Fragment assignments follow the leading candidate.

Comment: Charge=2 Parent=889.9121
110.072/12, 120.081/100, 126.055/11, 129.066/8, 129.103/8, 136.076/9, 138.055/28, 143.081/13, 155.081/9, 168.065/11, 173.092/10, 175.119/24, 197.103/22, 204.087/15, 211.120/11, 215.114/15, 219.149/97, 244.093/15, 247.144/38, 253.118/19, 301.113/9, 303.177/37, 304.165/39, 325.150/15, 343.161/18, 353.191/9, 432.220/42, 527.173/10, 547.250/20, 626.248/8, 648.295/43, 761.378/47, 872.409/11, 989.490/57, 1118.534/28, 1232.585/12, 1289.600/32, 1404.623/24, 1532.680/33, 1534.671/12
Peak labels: immonium F = 120.08, internal-GA = 129.07, y1 = 175.12, a2 = 219.15, internal-NE = 244.09, b2 = 247.14, internal-GNE = 301.11, y2 = 303.18, b3 = 304.17, internal-NEV-H2O = 325.15, internal-NEV = 343.16, y3 = 432.22, b6 = 547.25, y5 = 648.30, y6 = 761.38, y7-H2O = 872.41, y8 = 989.49, y9 = 1118.53, b12 = 1232.59, y11 = 1289.60, y12 = 1404.62, y14 = 1532.68
Best hit: FVGADGNEVELTDEQR
Certainty: secure, 99%
Could also be: none
Modified residues: none | Theoretical neutral mass: 1777.8119 Da | Intensity explained: 76% | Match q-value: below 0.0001 | Source protein: Centrosome-associated zinc finger protein Cp190 (Cp190, Q24478) | Position in protein: 669-684 | Taxon: Drosophila melanogaster | Precursor neutral mass: 1777.810 Da | Order not shown by the fragments: F1-V2, V9-E10

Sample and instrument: The sample comes from Drosophila melanogaster. Digestion: trypsin. The peptide ions were fragmented by HCD; the mass spectrometer was Q Exactive.